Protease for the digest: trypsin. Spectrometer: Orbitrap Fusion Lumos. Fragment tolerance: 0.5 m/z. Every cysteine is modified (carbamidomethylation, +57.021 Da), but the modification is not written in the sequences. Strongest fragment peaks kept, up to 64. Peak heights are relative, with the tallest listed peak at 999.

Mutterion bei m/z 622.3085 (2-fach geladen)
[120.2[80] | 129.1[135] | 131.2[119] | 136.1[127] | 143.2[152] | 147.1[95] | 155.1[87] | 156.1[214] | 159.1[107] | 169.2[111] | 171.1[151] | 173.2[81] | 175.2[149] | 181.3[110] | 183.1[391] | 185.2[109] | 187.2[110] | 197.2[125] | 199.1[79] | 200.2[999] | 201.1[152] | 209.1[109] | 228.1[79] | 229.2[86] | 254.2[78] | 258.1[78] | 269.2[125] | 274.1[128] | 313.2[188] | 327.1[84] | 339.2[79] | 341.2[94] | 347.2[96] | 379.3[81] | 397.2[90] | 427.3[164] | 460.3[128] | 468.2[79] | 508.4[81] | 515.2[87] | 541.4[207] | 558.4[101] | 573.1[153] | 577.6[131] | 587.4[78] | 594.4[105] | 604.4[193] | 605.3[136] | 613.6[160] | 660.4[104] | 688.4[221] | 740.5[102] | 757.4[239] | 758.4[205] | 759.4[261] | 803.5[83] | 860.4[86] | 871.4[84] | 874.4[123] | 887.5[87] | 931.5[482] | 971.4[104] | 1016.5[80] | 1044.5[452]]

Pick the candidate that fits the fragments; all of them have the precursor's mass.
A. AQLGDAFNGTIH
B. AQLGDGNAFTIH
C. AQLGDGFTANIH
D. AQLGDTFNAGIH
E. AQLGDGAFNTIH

A, namely AQLGDAFNGTIH.

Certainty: almost certain
What each peak is:
  156.1 y1
  269.2 y2
  427.3 y4
  541.4 y5
  688.4 y6
  759.4 y7
  931.5 y9
  1044.5 y10
  200.2 b2
  313.2 b3
  183.1 b2-NH3
  468.2 b5-NH3
  874.4 y8 or b9
  613.6 p-H2O++
  120.2 imm F